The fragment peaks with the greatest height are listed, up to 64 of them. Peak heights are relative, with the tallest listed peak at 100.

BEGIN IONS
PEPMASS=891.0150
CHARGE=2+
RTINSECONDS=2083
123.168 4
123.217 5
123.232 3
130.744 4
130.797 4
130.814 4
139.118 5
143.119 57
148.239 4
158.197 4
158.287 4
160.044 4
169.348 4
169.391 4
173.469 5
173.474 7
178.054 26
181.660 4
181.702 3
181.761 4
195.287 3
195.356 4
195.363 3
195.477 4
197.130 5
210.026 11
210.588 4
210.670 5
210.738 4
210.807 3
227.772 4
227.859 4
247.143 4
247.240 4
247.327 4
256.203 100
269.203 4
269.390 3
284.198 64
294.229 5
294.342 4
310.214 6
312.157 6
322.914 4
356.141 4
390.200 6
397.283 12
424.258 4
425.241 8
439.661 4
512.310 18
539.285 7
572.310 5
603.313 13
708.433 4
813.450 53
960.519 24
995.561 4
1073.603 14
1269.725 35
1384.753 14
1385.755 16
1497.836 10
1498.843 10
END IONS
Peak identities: 256.203 [a_2], 284.198 [b_2], 143.119 [a_1], 813.450 [y_7], 1269.725 [y_11], 960.519 [y_8], 512.310 [b_4], 1385.755 [y_12 13C], 1384.753 [y_12], 1073.603 [y_9], 603.313 [y_5], 397.283 [b_3], 1498.843 [y_13 13C], 1497.836 [y_13], 425.241 [internal IDPV], 539.285 [internal PINVD], 390.200 [y_3], 312.157 [internal DPV], 310.214 [internal PVL], 197.130 [internal PV], 708.433 [b_6], 424.258 [internal PINV]
Rank 1: [Carbamidomethyl]-ILIDPVLFPINVDQK
Confidence: 75%

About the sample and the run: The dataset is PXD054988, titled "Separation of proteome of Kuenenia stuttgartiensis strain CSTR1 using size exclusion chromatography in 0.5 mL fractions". Sampled organism(s): Candidatus Kuenenia stuttgartensis. Conditions of this sample: run type: fraction series; strain: CSTR1; material: cell extract; extract: size exclusion fraction F17 (0.5 mL); fraction: F17. The digestion used trypsin. Setup: Orbitrap Fusion, HCD.